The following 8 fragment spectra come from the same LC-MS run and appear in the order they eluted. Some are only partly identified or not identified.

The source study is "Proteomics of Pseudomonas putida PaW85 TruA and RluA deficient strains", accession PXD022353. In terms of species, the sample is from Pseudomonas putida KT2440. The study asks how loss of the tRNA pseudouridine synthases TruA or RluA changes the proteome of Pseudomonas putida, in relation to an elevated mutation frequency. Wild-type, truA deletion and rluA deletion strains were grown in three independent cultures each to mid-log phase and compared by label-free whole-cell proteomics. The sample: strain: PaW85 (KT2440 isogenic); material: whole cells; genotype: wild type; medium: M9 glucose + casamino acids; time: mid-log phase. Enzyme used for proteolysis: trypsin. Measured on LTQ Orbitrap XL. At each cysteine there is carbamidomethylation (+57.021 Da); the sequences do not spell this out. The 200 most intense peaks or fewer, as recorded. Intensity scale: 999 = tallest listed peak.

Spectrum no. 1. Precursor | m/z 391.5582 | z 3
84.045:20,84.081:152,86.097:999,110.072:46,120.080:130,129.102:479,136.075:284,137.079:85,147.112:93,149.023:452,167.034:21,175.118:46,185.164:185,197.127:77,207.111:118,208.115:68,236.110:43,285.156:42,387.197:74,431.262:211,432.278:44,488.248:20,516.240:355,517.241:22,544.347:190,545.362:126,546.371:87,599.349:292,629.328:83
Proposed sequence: RTEEILGNLK (99%)
Cleavages seen: 5 of 9
Peaks accounted for: L/I immonium at 86.097, y1-H2O at 129.102, b4 at 516.240, y4 at 431.262, y5 at 544.347, K-NH3 immonium at 84.081, y1 at 147.112, b5 at 629.328, b3 at 387.197, internal LGN at 285.156, b4 M+1 at 517.241, a4 at 488.248, E-H2O immonium at 84.045

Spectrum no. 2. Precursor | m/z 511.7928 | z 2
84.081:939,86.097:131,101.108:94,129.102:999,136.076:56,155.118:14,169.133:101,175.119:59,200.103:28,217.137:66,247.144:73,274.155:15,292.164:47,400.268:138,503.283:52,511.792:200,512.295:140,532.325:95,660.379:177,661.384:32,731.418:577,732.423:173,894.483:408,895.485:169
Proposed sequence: KYAGAPFLR (99%)
Cleavages seen: 5 of 8
Peaks accounted for: K-NH3 immonium at 84.081, y7 at 731.418, y8 at 894.483, precursor^2 at 511.792, y6 at 660.379, y7 M+1 at 732.423, y8 M+1 at 895.485, precursor^2 M+1 at 512.295, L/I immonium at 86.097, y4 at 532.325, a1 at 101.108, y1 at 175.119, Y immonium at 136.076, precursor-NH3^2 at 503.283, b2 at 292.164, y6 M+1 at 661.384, internal AGA at 200.103, b2-H2O at 274.155

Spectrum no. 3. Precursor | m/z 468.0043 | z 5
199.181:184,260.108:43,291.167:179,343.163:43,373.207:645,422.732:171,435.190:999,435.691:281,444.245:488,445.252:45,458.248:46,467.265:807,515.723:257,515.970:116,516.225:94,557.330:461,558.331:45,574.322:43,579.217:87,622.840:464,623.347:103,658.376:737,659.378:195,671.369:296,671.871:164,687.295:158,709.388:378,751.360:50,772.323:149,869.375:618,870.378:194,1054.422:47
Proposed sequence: GAMQDATHGGWFAHPGGHDDSGK (60%); else something unlisted (40%)
Peaks accounted for: y9 at 869.375, y9 M+1 at 870.378, y3 at 291.167, y8 at 772.323, internal PGGHDD at 579.217, b3 at 260.108

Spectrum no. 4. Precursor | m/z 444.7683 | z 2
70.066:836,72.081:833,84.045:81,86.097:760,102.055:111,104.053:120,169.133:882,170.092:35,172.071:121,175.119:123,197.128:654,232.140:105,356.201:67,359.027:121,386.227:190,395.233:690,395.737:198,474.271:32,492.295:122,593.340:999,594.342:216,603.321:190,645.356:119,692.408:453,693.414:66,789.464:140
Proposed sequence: VPVTFIGR (99%)
Cleavages seen: 6 of 7
Peaks accounted for: y5 at 593.340, a2 at 169.133, P immonium at 70.066, V immonium at 72.081, L/I immonium at 86.097, y7^2 at 395.233, b2 at 197.128, y6 at 692.408, y5 M+1 at 594.342, y7^2 M+1 at 395.737, y7-H2O^2 at 386.227, y7 at 789.464, y1 at 175.119, y4 at 492.295, y2 at 232.140, y6 M+1 at 693.414

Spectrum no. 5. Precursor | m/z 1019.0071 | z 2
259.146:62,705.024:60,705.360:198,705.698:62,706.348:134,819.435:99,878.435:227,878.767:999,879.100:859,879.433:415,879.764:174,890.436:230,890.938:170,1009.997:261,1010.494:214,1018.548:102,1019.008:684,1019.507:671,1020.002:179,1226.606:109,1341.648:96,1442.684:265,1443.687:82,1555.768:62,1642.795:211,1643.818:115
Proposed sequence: EKHSLTDYMIIATGTSNR (90%)
Cleavages seen: 8 of 17
Peaks accounted for: precursor^2 at 1019.008, precursor^2 M+1 at 1019.507, y13 at 1442.684, precursor-H2O^2 at 1009.997, y16^2 at 890.436, precursor-H2O^2 M+1 at 1010.494, y15 at 1642.795, precursor^2 M+2 at 1020.002, y16^2 M+1 at 890.938, y7 at 706.348, y11 at 1226.606, y8 at 819.435, y12 at 1341.648, y13 M+1 at 1443.687, y14 at 1555.768

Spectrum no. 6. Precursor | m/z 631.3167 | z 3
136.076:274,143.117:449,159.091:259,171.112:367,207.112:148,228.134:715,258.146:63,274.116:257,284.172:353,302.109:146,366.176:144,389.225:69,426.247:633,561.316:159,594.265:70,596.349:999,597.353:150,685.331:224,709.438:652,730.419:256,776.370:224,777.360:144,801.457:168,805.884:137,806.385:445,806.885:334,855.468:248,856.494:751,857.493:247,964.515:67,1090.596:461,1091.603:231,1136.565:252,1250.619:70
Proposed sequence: GGLIDWNGDYASFLVHK (99%)
Cleavages seen: 8 of 16
Peaks accounted for: b3 at 228.134, y2 at 284.172, Y immonium at 136.076, W immonium at 159.091, y6 at 730.419, y10 at 1136.565, y13^2 at 776.370, y7 at 801.457, y11 at 1250.619, y8 at 964.515

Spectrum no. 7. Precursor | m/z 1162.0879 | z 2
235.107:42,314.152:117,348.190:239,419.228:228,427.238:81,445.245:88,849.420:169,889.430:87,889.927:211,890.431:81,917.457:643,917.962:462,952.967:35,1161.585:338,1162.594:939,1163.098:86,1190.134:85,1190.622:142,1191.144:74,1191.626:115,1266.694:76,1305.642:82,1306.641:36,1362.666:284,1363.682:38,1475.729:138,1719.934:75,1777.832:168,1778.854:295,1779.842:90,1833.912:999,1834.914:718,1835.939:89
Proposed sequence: AYLAAPGGFLGEDVLGSCATVVR (90%)
Cleavages seen: 8 of 22
Peaks accounted for: y18 at 1833.912, y18 M+1 at 1834.914, y18^2 at 917.457, y18^2 M+1 at 917.962, b18 at 1778.854, y13 at 1362.666, b3 at 348.190, b4 at 419.228, y8 at 849.420, b18 M+1 at 1779.842, y12 at 1305.642, b2 at 235.107, y12 M+1 at 1306.641, y19^2 at 952.967

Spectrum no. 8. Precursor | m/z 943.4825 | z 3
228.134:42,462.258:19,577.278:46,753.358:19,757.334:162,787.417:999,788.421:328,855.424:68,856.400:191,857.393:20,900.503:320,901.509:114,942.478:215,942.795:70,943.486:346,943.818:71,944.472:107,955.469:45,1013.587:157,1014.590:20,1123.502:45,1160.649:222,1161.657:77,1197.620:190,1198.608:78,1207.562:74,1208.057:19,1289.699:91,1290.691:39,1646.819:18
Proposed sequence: GVEEQDVVVQVDNQEFLLPIDSIDK (90%)
Cleavages seen: 11 of 24
Peaks accounted for: y7 at 787.417, y7 M+1 at 788.421, y8 at 900.503, y10 at 1160.649, b8 at 856.400, b7 at 757.334, y9 at 1013.587, y8 M+1 at 901.509, y11 at 1289.699, y21-H2O^2 at 1198.608, y10 M+1 at 1161.657, y5 at 577.278, b9 at 955.469, internal VQ at 228.134, y11 M+1 at 1290.691, y9 M+1 at 1014.590, y4 at 462.258, y14 at 1646.819